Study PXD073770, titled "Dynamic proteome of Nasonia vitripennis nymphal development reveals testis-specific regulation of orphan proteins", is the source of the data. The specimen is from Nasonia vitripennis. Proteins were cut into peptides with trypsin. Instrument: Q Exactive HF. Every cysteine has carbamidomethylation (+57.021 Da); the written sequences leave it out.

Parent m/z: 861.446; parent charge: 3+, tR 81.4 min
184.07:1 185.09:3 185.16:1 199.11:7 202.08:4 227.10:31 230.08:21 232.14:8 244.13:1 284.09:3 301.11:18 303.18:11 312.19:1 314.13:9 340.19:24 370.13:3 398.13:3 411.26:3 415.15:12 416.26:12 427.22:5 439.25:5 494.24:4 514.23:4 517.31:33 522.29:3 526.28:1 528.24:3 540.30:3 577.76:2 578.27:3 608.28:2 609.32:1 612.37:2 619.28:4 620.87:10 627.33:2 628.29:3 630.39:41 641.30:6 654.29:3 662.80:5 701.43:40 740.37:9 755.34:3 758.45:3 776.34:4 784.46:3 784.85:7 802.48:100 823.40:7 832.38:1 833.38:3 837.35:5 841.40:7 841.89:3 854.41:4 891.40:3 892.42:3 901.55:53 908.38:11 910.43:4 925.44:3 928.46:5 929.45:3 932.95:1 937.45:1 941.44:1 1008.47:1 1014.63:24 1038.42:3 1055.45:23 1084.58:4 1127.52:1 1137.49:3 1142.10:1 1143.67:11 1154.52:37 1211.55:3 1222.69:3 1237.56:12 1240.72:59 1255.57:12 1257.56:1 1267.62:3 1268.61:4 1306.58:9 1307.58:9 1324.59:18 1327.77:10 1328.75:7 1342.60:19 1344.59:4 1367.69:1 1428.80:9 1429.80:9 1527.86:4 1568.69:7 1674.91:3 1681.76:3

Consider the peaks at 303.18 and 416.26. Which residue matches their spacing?
With a residue mass of 113.08, leucine or isoleucine (L/I) matches the gap of 113.08.

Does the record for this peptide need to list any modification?
Modifications to report: none.

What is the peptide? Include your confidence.
1) NDANPSTHAFVTSPELVTALTLAGR [very strong, 99%]

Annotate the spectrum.
185.09 is PS internal | 199.11 is PE-CO internal | 202.08 is a2 | 227.10 is PE internal | 230.08 is b2 | 232.14 is y2 | 284.09 is b3-NH3 | 301.11 is b3 | 303.18 is y3 | 314.13 is SPE internal | 340.19 is PEL internal | 398.13 is b4-NH3 | 415.15 is b4 | 416.26 is y4 | 427.22 is SPEL internal | 439.25 is PELV internal | 494.24 is PSTHA internal | 517.31 is y5 | 540.30 is PELVT internal | 577.76 is b11++ | 578.27 is b11++ isotope | 619.28 is b12-H2O++ | 620.87 is y12++ | 628.29 is b12++ | 630.39 is y6 | 641.30 is PSTHAF internal | 662.80 is b13-H2O++ | 701.43 is y7 | 776.34 is b15-NH3++ | 784.46 is y8-H2O | 784.85 is b15++ | 802.48 is y8 | 832.38 is b16-H2O++ | 837.35 is b8 | 901.55 is y9 | 908.38 is b9 | 932.95 is b18-NH3++ | 941.44 is b18++ | 1014.63 is y10 | 1038.42 is b10-NH3 | 1055.45 is b10 | 1084.58 is y21++ | 1137.49 is b11-NH3 | 1143.67 is y11 | 1154.52 is b11 | 1237.56 is b12-H2O | 1240.72 is y12 | 1255.57 is b12 | 1324.59 is b13-H2O | 1327.77 is y13 | 1342.60 is b13 | 1428.80 is y14 | 1429.80 is y14 isotope | 1527.86 is y15 | 1568.69 is b15 | 1681.76 is b16

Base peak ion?
Ion: y8. m/z: 802.48. Corresponds to the last 8 residues (TALTLAGR), charge 1+.

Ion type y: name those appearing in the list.
y2, y3, y4, y5, y6, y7, y8, y9, y10, y11, y12, y13, y14, y15 and y21.